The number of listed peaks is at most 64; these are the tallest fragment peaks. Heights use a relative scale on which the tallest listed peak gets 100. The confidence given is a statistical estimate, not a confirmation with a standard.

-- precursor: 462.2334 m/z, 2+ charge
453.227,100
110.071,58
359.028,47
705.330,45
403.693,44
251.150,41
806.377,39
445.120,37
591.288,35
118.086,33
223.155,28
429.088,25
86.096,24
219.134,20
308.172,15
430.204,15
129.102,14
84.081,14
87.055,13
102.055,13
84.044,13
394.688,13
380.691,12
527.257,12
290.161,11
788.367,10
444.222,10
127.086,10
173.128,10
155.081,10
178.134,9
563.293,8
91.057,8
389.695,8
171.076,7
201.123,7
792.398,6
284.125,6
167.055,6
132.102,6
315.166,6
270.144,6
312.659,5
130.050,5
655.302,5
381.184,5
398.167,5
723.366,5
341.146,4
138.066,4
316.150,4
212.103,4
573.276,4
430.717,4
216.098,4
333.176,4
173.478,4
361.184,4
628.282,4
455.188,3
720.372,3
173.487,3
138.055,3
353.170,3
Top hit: HLGPGENTV
Match probability: 0.99
Modifications: none
Theoretical neutral mass: 922.4508 Da
Species: Homo sapiens
Stretches of unproven order: H1-L2, P4-E6
Assignments:
118.086 → y1
219.134 → y2
333.176 → y3
251.150 → b2
308.172 → b3
591.288 → b6
705.330 → b7
353.170 → b7++
806.377 → b8
403.693 → b8++
201.123 → y2-H2O
315.166 → y3-H2O
316.150 → y3-NH3
655.302 → y7-H2O
290.161 → b3-H2O
573.276 → b6-H2O
788.367 → b8-H2O
394.688 → b8-H2O++
223.155 → a2
563.293 → a6
453.227 → precursor-H2O++
127.086 → int. GP-CO
155.081 → int. GP
212.103 → int. GPG
216.098 → int. NT
284.125 → int. PGE
341.146 → int. GPGE
398.167 → int. PGEN
84.044 → immonium E-H2O
86.096 → immonium L/I
87.055 → immonium N
102.055 → immonium E
110.071 → immonium H

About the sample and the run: Sample species: Homo sapiens. Conditions of this sample: run type: fraction series; strain: SK-N-MC expressing HLA-A*02:01; material: cells; health: Ewing sarcoma; treatment: interferon gamma; dose: 100 IU/mL; time: 24 h; extract: HLA class I peptides (bb7.2 immunoprecipitation); fraction: 1. Which protease was used? None; the peptides were measured undigested. Instrument: Orbitrap Fusion; fragmentation: HCD.